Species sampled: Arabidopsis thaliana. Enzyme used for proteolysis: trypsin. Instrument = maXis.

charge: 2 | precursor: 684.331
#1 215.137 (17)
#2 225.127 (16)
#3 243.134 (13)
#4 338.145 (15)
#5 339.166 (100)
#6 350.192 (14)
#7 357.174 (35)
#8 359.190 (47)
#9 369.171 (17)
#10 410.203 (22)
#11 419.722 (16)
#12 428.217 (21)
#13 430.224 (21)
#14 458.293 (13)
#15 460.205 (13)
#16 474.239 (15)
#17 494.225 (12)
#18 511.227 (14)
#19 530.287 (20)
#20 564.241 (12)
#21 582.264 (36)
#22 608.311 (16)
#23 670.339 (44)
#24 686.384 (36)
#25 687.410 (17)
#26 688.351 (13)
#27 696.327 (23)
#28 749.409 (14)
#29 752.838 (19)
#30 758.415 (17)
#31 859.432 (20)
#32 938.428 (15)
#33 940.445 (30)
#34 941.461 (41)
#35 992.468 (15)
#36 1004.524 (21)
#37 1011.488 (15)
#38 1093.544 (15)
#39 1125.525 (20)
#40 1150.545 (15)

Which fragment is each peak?
y3+ +PDK at 359.190, y4+ +A at 430.224, y6+ +HE at 696.327, y8+ +PF at 940.445, y9+ +A at 1011.488, y10+ +N at 1125.525, b2+ +EL at 243.134, b3+ +N at 357.174, b8+ at 938.428, b3-H2O+ at 339.166, b4-H2O+ at 410.203, a2+ at 215.137, int HEA at 338.145, int PFHE at 511.227, int PFHEA at 582.264

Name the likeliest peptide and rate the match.
1) ELNAPFHEAPDK	near certain, 99%

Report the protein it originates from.
Pentatricopeptide repeat-containing protein At4g16390, chloroplastic (P67, Q8GWE0), residues 665 to 676 (other genes whose proteins hold it: 2).

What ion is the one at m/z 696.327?
The peak at m/z 696.327 belongs to y6+, i.e. the last 6 residues (HEAPDK), charge 1+.